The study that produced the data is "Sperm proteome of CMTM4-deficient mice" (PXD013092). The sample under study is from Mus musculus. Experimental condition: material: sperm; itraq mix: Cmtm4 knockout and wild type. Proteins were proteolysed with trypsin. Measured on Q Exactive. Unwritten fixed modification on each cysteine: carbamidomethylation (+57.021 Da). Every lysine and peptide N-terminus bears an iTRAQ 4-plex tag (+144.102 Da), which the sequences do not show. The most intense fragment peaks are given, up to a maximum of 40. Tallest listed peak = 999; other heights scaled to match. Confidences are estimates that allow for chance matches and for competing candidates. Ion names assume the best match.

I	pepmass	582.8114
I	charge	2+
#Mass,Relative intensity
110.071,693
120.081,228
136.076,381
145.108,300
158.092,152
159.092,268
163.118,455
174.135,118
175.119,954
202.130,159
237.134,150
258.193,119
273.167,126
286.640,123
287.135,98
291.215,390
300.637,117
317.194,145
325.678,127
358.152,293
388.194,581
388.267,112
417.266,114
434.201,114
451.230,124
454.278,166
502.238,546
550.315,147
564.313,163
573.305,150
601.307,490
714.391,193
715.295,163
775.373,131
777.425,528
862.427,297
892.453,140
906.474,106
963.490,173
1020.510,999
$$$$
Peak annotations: 120.081 -> imm(F), 145.108 -> intact tag, 158.092 -> y1-NH3, 174.135 -> a1, 175.119 -> y1, 202.130 -> b1, 273.167 -> b2, 287.135 -> y2-NH3, 388.194 -> b3, 434.201 -> y3-NH3, 451.230 -> y3, 502.238 -> b4, 564.313 -> y4, 601.307 -> b5, 714.391 -> b6, 777.425 -> y6, 892.453 -> y7, 963.490 -> y8
Peptide call: GADNVIFER
Posterior probability: 99%
Could also be: none close
Precursor error: +2.2 ppm; Share of listed intensity explained: 48%; Bonds covered: 7 of 8; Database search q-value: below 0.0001; Organism: Mus musculus; Stretches of unproven order: F7-E8